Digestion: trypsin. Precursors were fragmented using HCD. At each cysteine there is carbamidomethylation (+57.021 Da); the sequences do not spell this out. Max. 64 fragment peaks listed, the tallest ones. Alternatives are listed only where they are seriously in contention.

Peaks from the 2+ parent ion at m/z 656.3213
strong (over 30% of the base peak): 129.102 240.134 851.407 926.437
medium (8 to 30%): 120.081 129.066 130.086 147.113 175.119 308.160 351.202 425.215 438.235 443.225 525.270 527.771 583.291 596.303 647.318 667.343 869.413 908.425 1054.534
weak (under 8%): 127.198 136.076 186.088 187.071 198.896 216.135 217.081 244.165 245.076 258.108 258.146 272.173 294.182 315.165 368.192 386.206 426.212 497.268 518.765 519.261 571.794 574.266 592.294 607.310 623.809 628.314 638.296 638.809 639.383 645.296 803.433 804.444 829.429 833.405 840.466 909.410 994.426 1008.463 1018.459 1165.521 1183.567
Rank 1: GAEKGW[+15.9949]AASSGFK, 0.90
Modified residues: oxidation on W6
Monoisotopic mass: 1310.6255 Da
Error: +1.9 ppm
Share of listed intensity explained: 84%
Cleavages seen: 11 of 12
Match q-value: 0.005
Order not shown by the fragments: G1-A2
Fragment assignments: F immonium at 120.081; b(2) at 129.066; y(1)-H2O at 129.102; y(1)-NH3 at 130.086; y(1) at 147.113; internal EK-H2O at 240.134; b(3) at 258.108; internal EK at 258.146; y(2) at 294.182; internal EKG at 315.165; y(3) at 351.202; b(4)-H2O at 368.192; b(4) at 386.206; b(5)-H2O at 425.215; y(8)-H2O^2 at 426.212; y(4) at 438.235; b(5) at 443.225; y(10)-H2O^2 at 518.765; y(10)-NH3^2 at 519.261; y(5) at 525.270; y(10)^2 at 527.771; b(12)-H2O^2 at 574.266; y(11)-H2O^2 at 583.291; y(11)^2 at 592.294; y(6) at 596.303; b(6) at 645.296; prec-H2O^2 at 647.318; y(7) at 667.343; y(8)-H2O at 851.407; y(8) at 869.413; y(9)-H2O at 908.425; y(9)-NH3 at 909.410; y(9) at 926.437; b(11) at 1018.459; y(10) at 1054.534; b(12) at 1165.521; y(11) at 1183.567